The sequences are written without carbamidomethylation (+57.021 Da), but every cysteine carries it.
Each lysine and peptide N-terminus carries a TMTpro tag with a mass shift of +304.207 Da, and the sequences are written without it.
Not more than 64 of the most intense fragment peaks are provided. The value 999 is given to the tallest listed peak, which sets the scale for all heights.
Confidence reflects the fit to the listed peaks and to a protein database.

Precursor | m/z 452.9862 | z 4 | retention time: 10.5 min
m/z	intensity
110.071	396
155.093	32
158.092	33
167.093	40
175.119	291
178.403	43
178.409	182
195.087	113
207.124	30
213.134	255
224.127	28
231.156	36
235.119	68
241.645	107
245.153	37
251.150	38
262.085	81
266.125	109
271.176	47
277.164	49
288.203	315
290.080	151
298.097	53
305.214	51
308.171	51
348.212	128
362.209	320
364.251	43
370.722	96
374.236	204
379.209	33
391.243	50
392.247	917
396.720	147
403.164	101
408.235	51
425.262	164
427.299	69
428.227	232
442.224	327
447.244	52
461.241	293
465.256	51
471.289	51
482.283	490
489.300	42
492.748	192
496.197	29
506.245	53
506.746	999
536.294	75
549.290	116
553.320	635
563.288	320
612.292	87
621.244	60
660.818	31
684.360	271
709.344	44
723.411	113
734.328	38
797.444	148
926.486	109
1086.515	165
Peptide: SPPHCELMAGHLR, probability 99%
Modified residues: only the fixed ones; Molecular formula: C71[13C]7H126N22[15N]2O21S2; Calculated monoisotopic mass: 1807.9146 Da; Bonds covered: 12 of 12; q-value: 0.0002; Taxon: Homo sapiens; Measured neutral mass: 1807.916 Da; Order not fixed by the main ion series: none
Peak identities:
110.071	396	imm. H
155.093	32	?
158.092	33	y1-NH3
167.093	40	internal GH-CO
175.119	291	y1
178.403	43	?
178.409	182	?
195.087	113	internal GH
207.124	30	internal PH-CO
213.134	255	y3²⁺
224.127	28	?
231.156	36	?
235.119	68	internal PH
241.645	107	y4²⁺
245.153	37	?
251.150	38	internal HL
262.085	81	internal CE-CO
266.125	109	internal AGH
271.176	47	y2-NH3
277.164	49	y5²⁺
288.203	315	y2
290.080	151	internal CE
298.097	53	internal HC
305.214	51	cleaved tag
308.171	51	internal GHL
348.212	128	?
362.209	320	b4²⁺
364.251	43	a1
370.722	96	?
374.236	204	?
379.209	33	internal AGHL
391.243	50	?
392.247	917	b1
396.720	147	?
403.164	101	internal CEL
408.235	51	y3-NH3
425.262	164	y3
427.299	69	?
428.227	232	?
442.224	327	b5²⁺
447.244	52	?
461.241	293	?
465.256	51	y4-NH3
471.289	51	b2-H2O
482.283	490	y4
489.300	42	b2
492.748	192	?
496.197	29	?
506.245	53	?
506.746	999	b6²⁺
536.294	75	y5-NH3
549.290	116	?
553.320	635	y5
563.288	320	b7²⁺
612.292	87	y10²⁺
621.244	60	internal PPHCE
660.818	31	y11²⁺
684.360	271	y6
709.344	44	y12²⁺
723.411	113	b4
734.328	38	internal PPHCEL
797.444	148	y7
926.486	109	y8
1086.515	165	y9

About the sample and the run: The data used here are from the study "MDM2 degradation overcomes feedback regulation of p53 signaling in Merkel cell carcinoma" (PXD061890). Taxonomy: Homo sapiens. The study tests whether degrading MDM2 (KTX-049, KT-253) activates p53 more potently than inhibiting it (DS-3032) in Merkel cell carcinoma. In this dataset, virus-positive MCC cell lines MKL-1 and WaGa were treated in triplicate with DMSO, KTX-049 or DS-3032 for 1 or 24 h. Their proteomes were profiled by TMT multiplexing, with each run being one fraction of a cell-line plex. Protease used: trypsin. Fragmentation was carried out by HCD, with Orbitrap Fusion Lumos as the instrument.